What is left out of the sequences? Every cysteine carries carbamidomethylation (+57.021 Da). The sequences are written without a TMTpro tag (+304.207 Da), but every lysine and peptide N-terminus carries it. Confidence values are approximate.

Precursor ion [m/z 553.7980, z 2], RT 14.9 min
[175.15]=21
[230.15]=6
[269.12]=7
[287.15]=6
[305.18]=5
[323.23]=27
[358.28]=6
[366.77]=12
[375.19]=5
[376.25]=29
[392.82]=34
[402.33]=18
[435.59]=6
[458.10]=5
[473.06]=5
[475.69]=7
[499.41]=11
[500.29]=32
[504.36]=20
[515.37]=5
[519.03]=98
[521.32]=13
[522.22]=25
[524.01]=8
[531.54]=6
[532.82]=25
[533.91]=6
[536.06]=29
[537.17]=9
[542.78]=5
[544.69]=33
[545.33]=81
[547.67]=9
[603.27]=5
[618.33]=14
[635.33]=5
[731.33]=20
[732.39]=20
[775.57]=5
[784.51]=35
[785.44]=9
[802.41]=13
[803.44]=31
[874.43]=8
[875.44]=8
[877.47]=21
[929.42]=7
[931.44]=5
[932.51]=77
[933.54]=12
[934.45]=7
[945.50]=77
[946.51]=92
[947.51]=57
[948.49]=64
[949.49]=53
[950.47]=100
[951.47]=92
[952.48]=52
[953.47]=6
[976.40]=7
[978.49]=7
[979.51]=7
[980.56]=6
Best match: AQNNAER 0.99
Chemical formula: C38[13C]7H76N14[15N]2O16
Calculated mass: 1105.5801 Da
Explained intensity: 18%
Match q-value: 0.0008
Neutral mass: 1105.581 Da
Stretches of unproven order: none
What each peak is:
[175.15]=21 = y1
[230.15]=6 = n/a
[269.12]=7 = n/a
[287.15]=6 = y2-NH3
[305.18]=5 = n/a
[323.23]=27 = n/a
[358.28]=6 = y3-NH3
[366.77]=12 = n/a
[375.19]=5 = y3
[376.25]=29 = b1
[392.82]=34 = n/a
[402.33]=18 = n/a
[435.59]=6 = n/a
[458.10]=5 = n/a
[473.06]=5 = n/a
[475.69]=7 = n/a
[499.41]=11 = n/a
[500.29]=32 = n/a
[504.36]=20 = b2
[515.37]=5 = n/a
[519.03]=98 = n/a
[521.32]=13 = n/a
[522.22]=25 = n/a
[524.01]=8 = n/a
[531.54]=6 = n/a
[532.82]=25 = n/a
[533.91]=6 = n/a
[536.06]=29 = n/a
[537.17]=9 = n/a
[542.78]=5 = n/a
[544.69]=33 = p-H2O 2+
[545.33]=81 = n/a
[547.67]=9 = n/a
[603.27]=5 = y5
[618.33]=14 = b3
[635.33]=5 = n/a
[731.33]=20 = y6
[732.39]=20 = n/a
[775.57]=5 = n/a
[784.51]=35 = n/a
[785.44]=9 = n/a
[802.41]=13 = n/a
[803.44]=31 = b5
[874.43]=8 = n/a
[875.44]=8 = n/a
[877.47]=21 = n/a
[929.42]=7 = n/a
[931.44]=5 = n/a
[932.51]=77 = b6
[933.54]=12 = b6 isotope
[934.45]=7 = n/a
[945.50]=77 = n/a
[946.51]=92 = n/a
[947.51]=57 = n/a
[948.49]=64 = n/a
[949.49]=53 = n/a
[950.47]=100 = n/a
[951.47]=92 = n/a
[952.48]=52 = n/a
[953.47]=6 = n/a
[976.40]=7 = n/a
[978.49]=7 = n/a
[979.51]=7 = n/a
[980.56]=6 = n/a

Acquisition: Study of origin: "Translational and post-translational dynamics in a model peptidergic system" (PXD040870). Taxonomy: Rattus norvegicus. The sample: strain: Sprague Dawley; material: supraoptic nucleus (neuronal cell bodies); group: treatments mixed within TMT plex: control and 48 h water deprivation; fraction: 13. The peptides come from proteins digested with trypsin. Instrument used: Orbitrap Fusion Lumos. Fragmentation used: CID. The fragment scans are low resolution (about ±0.5 m/z).